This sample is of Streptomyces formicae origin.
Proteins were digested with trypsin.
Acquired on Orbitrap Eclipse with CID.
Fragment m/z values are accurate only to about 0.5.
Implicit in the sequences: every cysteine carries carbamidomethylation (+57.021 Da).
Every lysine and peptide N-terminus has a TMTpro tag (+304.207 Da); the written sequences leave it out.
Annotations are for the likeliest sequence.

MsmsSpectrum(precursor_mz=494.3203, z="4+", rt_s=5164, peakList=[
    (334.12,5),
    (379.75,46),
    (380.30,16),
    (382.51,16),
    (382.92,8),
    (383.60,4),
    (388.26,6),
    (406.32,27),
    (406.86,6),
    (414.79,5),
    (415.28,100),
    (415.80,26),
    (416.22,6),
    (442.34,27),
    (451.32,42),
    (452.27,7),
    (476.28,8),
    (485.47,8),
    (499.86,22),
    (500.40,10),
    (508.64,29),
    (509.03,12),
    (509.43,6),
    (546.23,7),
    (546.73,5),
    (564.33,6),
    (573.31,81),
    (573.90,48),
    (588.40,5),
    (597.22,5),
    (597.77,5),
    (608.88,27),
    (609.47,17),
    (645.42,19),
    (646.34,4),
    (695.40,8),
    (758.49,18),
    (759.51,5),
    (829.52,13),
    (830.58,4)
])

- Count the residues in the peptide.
  10 residues in total.

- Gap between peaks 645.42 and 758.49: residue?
  The interval measures 113.07 and matches leucine or isoleucine (L/I), residue mass 113.08.

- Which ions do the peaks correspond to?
  y1 (451.32), y2++ (442.34), y3++ (499.86), y4++ (573.31), y5++ (608.88), b3 (588.40), b4 (645.42), b5 (758.49), b5++ (379.75), b6 (829.52), b6++ (415.28), b6-H2O++ or y5+++ (406.32), y1 isotope (452.27), b4 isotope (646.34), b5 isotope (759.51), b6 isotope (830.58)

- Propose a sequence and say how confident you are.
  GLLGIAFDKK, very strong

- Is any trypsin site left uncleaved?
  The chain stayed uncut after K9, which makes 1.